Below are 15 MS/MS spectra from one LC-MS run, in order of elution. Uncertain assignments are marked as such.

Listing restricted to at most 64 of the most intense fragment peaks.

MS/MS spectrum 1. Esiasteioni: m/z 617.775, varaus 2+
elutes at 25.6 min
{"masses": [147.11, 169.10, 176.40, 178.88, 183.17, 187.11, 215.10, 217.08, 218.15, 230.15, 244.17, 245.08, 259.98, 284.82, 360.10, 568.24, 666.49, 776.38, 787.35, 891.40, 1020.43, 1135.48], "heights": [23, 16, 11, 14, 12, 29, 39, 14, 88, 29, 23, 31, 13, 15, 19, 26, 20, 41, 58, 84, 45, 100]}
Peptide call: VDEDADEKDAK
Match confidence: 99%
Explained intensity: 72%; Neutral mass: 1233.535 Da
Ion assignments: 147.11 y1 | 187.11 a2 | 215.10 b2 | 217.08 internal DE-28 | 218.15 y2 | 245.08 internal DE | 360.10 internal DED | 568.24 y10^2 | 776.38 y7 | 891.40 y8 | 1020.43 y9 | 1135.48 y10

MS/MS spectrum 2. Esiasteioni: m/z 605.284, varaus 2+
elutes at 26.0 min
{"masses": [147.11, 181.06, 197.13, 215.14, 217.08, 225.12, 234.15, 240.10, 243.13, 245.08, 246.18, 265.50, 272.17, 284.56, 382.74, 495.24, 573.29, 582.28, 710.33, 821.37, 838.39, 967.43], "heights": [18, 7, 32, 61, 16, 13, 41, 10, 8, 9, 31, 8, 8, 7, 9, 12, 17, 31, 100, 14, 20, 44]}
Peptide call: EIEQGASSSSSK
Match confidence: 99%
Explained intensity: 70%; Neutral mass: 1208.553 Da
Ion assignments: 147.11 y1 | 215.14 a2 | 225.12 b2-18 | 234.15 y2 | 243.13 b2 | 495.24 y5 | 582.28 y6 | 710.33 y8 | 821.37 y9-17 | 838.39 y9 | 967.43 y10

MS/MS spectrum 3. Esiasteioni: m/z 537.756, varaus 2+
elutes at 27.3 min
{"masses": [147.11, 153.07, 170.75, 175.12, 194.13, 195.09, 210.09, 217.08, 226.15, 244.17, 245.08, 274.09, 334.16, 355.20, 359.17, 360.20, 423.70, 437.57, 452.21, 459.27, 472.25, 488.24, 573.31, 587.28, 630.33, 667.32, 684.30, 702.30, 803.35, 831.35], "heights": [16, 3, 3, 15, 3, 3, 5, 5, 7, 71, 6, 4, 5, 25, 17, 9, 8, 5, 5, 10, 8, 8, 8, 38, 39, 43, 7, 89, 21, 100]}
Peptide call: RSDIDDEPK
Match confidence: 99%
Explained intensity: 70%; Neutral mass: 1073.497 Da
Ion assignments: 147.11 y1 | 217.08 internal DE-28 | 226.15 y2-18 | 244.17 y2 | 245.08 internal DE | 355.20 y3-18 | 359.17 b3 | 472.25 b4 | 488.24 y4 | 587.28 b5 | 702.30 b6 | 803.35 a7 | 831.35 b7

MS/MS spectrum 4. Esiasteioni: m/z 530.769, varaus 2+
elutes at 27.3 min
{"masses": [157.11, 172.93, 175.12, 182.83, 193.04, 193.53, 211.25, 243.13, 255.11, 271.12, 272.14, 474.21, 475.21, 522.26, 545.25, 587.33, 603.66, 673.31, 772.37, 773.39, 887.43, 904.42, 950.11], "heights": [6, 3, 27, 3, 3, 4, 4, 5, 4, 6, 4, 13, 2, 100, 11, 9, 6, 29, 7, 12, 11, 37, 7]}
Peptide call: RMGEAQVNR
Match confidence: 99%
Explained intensity: 83%; Neutral mass: 1059.523 Da
Ion assignments: 157.11 y1-18 | 175.12 y1 | 271.12 b2-17 | 272.14 y2-17 | 474.21 b4 | 522.26 parent-17^2 | 545.25 b5 | 587.33 y5 | 673.31 b6 | 772.37 b7 | 773.39 y7 | 904.42 y8

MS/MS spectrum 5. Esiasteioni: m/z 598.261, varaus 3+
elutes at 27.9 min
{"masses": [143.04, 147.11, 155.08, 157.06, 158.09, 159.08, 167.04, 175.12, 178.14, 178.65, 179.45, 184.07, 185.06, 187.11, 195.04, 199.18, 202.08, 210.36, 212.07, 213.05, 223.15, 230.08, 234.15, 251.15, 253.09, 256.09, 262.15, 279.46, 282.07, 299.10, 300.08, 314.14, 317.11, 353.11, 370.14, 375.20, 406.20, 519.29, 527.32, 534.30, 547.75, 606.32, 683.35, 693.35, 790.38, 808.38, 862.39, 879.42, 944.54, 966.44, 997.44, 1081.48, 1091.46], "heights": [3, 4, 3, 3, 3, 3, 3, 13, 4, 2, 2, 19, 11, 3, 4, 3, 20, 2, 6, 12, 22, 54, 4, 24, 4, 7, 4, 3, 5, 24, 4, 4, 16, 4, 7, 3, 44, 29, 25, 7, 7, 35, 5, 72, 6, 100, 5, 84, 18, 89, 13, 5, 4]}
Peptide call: unknown
Neutral mass: 1791.761 Da
Seems to contain ions of: NDSADSSIGSSR (2+, m/z 598.26): 175.12 y1 | 230.08 b2 | 262.15 y2 | 317.11 b3 | 406.20 y4 | 519.29 y5 | 606.32 y6 | 693.35 y7 | 808.38 y8 | 879.42 y9 | 966.44 y10 | 1081.48 y11

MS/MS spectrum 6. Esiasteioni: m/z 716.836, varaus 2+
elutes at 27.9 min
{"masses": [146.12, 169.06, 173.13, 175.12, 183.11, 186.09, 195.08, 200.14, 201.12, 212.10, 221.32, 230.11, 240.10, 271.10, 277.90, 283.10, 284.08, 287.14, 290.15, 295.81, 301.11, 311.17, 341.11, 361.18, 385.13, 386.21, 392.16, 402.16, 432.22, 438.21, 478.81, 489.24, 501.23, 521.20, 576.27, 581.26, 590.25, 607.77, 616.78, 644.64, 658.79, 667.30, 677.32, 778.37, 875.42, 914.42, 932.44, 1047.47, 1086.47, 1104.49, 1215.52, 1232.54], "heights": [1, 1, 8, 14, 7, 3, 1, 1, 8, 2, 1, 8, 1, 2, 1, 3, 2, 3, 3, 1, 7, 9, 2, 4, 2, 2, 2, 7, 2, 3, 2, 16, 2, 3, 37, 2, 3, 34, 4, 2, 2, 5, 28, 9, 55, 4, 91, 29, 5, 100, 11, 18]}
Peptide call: VTQGDGPTTSGAADR
Match confidence: 99%
Explained intensity: 94%; Neutral mass: 1431.657 Da
Ion assignments: 173.13 a2 | 175.12 y1 | 183.11 b2-18 | 186.09 internal QG | 201.12 b2 | 212.10 internal TQ-18 | 230.11 internal TQ | 287.14 internal TQG | 290.15 y2 | 301.11 internal QGD | 311.17 b3-18 | 361.18 y3 | 386.21 b4 | 402.16 internal TQGD | 432.22 y4 | 438.21 y9^2 | 489.24 y5 | 501.23 b5 | 576.27 y6 | 607.77 y13-18^2 | 616.78 y13^2 | 658.79 y14-17^2 | 667.30 y14^2 | 677.32 y7 | 778.37 y8 | 875.42 y9 | 914.42 y10-18 | 932.44 y10 | 1047.47 y11 | 1086.47 y12-18 | 1104.49 y12 | 1215.52 y13-17 | 1232.54 y13

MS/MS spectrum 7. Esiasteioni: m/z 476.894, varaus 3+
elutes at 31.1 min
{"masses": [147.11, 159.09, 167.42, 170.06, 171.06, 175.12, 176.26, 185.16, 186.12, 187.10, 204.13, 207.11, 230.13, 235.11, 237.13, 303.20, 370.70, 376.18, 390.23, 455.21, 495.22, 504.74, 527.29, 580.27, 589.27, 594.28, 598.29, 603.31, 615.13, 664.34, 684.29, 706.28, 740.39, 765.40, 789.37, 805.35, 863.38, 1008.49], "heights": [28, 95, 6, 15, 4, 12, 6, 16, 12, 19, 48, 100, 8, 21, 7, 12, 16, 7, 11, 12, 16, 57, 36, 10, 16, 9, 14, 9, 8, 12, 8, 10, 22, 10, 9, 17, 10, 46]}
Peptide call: YAWGGETHHSVGK
Match confidence: 99%
Explained intensity: 64%; Neutral mass: 1427.660 Da
Ion assignments: 147.11 y1 | 159.09 Imm-W | 186.12 y2-18 | 204.13 y2 | 207.11 a2 | 235.11 b2 | 303.20 y3 | 390.23 y4 | 504.74 y10^2 | 527.29 y5 | 589.27 y11-17^2 | 765.40 y7 | 1008.49 y10

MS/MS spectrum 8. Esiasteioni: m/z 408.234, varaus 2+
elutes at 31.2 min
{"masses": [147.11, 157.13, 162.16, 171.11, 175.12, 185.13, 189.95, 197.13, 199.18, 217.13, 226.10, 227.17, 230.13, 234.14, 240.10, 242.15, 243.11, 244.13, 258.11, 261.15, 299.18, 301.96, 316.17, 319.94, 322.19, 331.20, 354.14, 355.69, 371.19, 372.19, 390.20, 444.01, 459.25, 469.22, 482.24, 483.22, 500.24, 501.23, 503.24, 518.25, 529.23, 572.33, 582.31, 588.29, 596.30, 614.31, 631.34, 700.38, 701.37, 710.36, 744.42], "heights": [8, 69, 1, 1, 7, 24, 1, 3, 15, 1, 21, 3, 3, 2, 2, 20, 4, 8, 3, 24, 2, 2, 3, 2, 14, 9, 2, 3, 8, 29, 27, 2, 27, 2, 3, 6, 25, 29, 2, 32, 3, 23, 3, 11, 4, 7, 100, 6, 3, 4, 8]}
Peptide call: AILQNEK
Match confidence: 85%
Other contenders: something else [15%]
Explained intensity: 65%; Neutral mass: 814.453 Da
Ion assignments: 147.11 y1 | 157.13 a2 | 185.13 b2 | 199.18 internal IL-28 | 227.17 internal IL | 242.15 internal LQ | 243.11 internal QN | 316.17 y5^2 | 372.19 y3-18 | 390.20 y3 | 500.24 y4-18 | 501.23 y4-17 | 518.25 y4 | 614.31 y5-17 | 631.34 y5 | 744.42 y6

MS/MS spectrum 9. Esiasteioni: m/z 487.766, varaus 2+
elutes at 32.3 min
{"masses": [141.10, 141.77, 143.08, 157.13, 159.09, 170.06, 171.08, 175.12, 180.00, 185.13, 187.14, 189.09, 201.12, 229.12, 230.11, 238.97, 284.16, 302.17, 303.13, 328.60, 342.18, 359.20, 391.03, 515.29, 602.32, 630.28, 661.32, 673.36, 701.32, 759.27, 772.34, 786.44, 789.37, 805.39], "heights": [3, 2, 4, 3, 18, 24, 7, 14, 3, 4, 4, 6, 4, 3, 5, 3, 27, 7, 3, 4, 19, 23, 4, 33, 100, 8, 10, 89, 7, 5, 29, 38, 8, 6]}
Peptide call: VTTAENALR
Match confidence: 55%
Other contenders: something else [45%]
Neutral mass: 973.517 Da
Ion assignments: 157.13 internal AL-28 | 175.12 y1 | 185.13 internal AL | 201.12 b2 | 284.16 b3-18 | 302.17 b3 | 602.32 y5 | 673.36 y6

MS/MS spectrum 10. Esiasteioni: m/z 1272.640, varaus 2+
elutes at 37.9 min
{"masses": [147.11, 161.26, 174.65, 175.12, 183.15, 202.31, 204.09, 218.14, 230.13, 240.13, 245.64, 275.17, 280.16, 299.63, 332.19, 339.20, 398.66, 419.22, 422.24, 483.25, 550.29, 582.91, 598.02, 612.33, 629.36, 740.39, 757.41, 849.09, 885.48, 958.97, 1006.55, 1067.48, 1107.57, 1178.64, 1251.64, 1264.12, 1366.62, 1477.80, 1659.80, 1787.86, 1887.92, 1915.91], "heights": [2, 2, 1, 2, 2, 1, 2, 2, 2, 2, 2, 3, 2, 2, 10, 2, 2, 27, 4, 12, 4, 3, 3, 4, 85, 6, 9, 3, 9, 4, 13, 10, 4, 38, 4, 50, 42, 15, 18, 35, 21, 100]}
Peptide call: unassigned
Neutral mass: 2543.265 Da

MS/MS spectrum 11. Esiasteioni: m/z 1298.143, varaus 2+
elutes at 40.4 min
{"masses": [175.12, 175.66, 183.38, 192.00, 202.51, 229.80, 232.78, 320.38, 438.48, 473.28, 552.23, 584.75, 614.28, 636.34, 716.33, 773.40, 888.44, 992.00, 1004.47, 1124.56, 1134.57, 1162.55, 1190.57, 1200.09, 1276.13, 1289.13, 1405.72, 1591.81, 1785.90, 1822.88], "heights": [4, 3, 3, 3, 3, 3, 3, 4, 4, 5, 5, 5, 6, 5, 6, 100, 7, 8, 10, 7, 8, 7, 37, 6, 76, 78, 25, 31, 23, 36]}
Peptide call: TPEAGASPVGHWIPAHVDHYGLGAR
Match confidence: 90%
Explained intensity: 74%; Neutral mass: 2594.271 Da
Ion assignments: 175.12 y1 | 473.28 y5 | 614.28 b7 | 636.34 y6 | 773.40 y7 | 888.44 y8 | 1004.47 b11 | 1124.56 y10 | 1134.57 y22^2 | 1190.57 b12 | 1289.13 parent-18^2 | 1405.72 y13 | 1591.81 y14 | 1785.90 y16 | 1822.88 b18

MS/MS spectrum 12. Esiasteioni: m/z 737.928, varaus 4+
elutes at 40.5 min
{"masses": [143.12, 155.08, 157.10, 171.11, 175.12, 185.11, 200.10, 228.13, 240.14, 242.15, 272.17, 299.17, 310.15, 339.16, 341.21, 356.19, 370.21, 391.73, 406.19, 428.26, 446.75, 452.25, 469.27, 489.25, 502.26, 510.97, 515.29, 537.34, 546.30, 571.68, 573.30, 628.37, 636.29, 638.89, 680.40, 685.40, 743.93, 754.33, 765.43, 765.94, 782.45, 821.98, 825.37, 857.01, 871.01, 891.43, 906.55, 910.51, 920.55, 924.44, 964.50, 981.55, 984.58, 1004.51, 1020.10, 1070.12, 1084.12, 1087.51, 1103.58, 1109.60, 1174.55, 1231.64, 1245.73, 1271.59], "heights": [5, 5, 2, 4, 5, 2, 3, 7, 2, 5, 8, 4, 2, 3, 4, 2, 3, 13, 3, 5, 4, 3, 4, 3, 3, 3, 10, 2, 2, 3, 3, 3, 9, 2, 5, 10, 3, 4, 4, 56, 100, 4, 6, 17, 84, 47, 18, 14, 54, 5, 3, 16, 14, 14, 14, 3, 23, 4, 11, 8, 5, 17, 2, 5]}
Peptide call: unassigned
Neutral mass: 2947.683 Da
Seems to contain ions of: TTPSYVAFTDSER (2+, m/z 737.35): 175.12 y1 | 754.33 y6 | 825.37 y7 | 924.44 y8 | 1087.51 y9 | 1271.59 y11

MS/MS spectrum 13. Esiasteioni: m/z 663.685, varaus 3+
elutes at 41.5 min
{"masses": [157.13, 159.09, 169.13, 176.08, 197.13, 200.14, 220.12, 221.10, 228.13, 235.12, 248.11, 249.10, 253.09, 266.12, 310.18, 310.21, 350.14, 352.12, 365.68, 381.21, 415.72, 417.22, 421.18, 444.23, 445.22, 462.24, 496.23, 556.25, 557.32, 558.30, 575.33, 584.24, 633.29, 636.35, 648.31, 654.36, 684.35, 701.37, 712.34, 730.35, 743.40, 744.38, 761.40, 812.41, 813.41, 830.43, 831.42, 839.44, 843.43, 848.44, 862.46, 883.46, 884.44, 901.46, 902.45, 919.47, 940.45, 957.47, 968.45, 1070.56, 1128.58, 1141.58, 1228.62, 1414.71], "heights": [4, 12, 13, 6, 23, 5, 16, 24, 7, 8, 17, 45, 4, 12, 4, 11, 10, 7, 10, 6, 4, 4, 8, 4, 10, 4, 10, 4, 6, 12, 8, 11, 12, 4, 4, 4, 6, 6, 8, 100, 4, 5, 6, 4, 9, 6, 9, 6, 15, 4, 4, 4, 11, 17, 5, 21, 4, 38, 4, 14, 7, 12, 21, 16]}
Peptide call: QHPVIWSAINLPHDAYK
Match confidence: 99%
Explained intensity: 81%; Neutral mass: 1988.033 Da
Ion assignments: 159.09 Imm-W | 169.13 internal PV-28 | 197.13 internal PV | 200.14 internal IN-28 | 228.13 internal IN | 235.12 internal HP | 248.11 b2-18 | 249.10 b2-17 | 253.09 internal HD | 266.12 b2 | 310.18 y2 | 310.21 internal PVI | 350.14 internal PHD | 365.68 y6^2 | 381.21 y3 | 415.72 b7-18^2 | 421.18 internal PHDA | 444.23 b4-18 | 445.22 b4-17 | 462.24 b4 | 496.23 y4 | 557.32 b5-18 | 558.30 b5-17 | 575.33 b5 | 584.24 internal PHDAY | 633.29 y5 | 654.36 internal PVIWSA | 712.34 y6-18 | 730.35 y6 | 743.40 b6-18 | 744.38 b6-17 | 761.40 b6 | 830.43 b7-18 | 831.42 b7-17 | 843.43 y7 | 848.44 b7 | 862.46 y15^2 | 901.46 b8-18 | 902.45 b8-17 | 919.47 b8 | 940.45 y8-17 | 957.47 y8 | 1070.56 y9 | 1128.58 b10-18 | 1228.62 y11 | 1414.71 y12

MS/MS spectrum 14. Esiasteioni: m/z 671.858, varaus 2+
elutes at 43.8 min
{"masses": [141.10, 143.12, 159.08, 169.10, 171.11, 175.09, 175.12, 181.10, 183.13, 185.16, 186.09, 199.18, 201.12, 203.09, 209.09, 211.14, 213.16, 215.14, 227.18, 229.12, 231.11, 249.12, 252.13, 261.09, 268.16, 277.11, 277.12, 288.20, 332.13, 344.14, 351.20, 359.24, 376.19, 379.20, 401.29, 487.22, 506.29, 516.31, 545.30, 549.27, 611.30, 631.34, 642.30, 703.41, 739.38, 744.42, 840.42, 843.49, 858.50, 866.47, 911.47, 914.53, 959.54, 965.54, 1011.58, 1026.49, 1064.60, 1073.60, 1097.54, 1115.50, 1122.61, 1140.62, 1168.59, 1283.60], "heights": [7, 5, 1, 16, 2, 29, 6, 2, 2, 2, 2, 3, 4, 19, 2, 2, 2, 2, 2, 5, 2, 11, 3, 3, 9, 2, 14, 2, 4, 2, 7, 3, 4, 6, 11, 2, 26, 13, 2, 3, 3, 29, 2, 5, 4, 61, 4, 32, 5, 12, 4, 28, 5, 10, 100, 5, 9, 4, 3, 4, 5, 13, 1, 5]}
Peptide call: AMEPAVLDDIIR
Match confidence: 99%
Explained intensity: 70%; Neutral mass: 1341.701 Da
Ion assignments: 143.12 internal AV-28 | 171.11 internal AV | 175.09 a2 | 175.12 y1 | 185.16 internal VL-28 | 199.18 internal II-28 | 201.12 internal LD-28 | 203.09 b2 | 213.16 internal VL | 227.18 internal II | 229.12 internal LD | 261.09 internal ME | 268.16 internal PAV | 288.20 y2 | 332.13 b3 | 344.14 internal LDD | 401.29 y3 | 506.29 y9^2 | 516.31 y4 | 611.30 internal PAVLDD | 631.34 y5 | 744.42 y6 | 843.49 y7 | 914.53 y8 | 1011.58 y9 | 1122.61 y10-18 | 1140.62 y10 | 1168.59 b11

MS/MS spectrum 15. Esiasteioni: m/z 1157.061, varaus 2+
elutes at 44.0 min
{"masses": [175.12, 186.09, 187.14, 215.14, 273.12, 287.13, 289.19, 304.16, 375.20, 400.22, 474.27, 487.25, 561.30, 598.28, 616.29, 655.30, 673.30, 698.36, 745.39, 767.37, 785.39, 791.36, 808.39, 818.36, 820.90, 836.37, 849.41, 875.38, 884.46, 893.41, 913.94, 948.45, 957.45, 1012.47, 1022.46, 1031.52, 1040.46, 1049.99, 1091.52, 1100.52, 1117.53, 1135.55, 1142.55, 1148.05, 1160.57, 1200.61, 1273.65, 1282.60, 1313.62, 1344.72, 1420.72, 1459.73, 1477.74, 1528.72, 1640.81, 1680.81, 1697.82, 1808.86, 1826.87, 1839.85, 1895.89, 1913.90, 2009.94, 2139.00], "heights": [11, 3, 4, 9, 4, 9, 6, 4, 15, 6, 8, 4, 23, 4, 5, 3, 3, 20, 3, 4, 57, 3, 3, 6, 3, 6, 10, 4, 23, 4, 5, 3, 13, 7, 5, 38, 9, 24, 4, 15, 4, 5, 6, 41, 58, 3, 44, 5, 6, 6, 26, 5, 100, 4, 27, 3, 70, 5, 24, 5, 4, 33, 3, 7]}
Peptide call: LTGQSEGYGFIEFVSHSVAER
Match confidence: 99%
Explained intensity: 95%; Neutral mass: 2312.107 Da
Ion assignments: 175.12 y1 | 186.09 internal GQ | 187.14 a2 | 215.14 b2 | 273.12 internal GQS | 287.13 y2-17 | 304.16 y2 | 375.20 y3 | 400.22 b4 | 474.27 y4 | 487.25 b5 | 561.30 y5 | 598.28 b6-18 | 616.29 b6 | 655.30 b7-18 | 698.36 y6 | 767.37 y7-18 | 785.39 y7 | 808.39 a8 | 818.36 b8-18 | 836.37 b8 | 849.41 y15^2 | 875.38 b9-18 | 884.46 y8 | 893.41 b9 | 913.94 y16^2 | 948.45 y17-18^2 | 957.45 y17^2 | 1012.47 y18-18^2 | 1022.46 b10-18 | 1031.52 y9 | 1040.46 b10 | 1049.99 y19^2 | 1091.52 y20-18^2 | 1100.52 y20^2 | 1135.55 b11-18 | 1142.55 y10-18 | 1148.05 parent-18^2 | 1160.57 y10 | 1273.65 y11 | 1282.60 b12 | 1420.72 y12 | 1459.73 y13-18 | 1477.74 y13 | 1528.72 b14 | 1640.81 y14 | 1680.81 y15-17 | 1697.82 y15 | 1808.86 y16-18 | 1826.87 y16 | 1839.85 b17 | 1895.89 y17-18 | 1913.90 y17 | 2139.00 b20

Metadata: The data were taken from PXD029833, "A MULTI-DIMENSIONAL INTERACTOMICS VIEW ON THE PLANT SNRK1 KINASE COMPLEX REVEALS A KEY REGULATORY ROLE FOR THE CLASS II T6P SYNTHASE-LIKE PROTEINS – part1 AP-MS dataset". The sample originates from Arabidopsis thaliana. The study maps the protein interaction landscape of the plant SnRK1 kinase complex in Arabidopsis. This part holds affinity purification–mass spectrometry runs of GSrhino-tagged SnRK1 subunits and interactors, expressed in cell cultures or seedlings, with some experiments using DSP cross-linking or digitonin. The protease here was trypsin.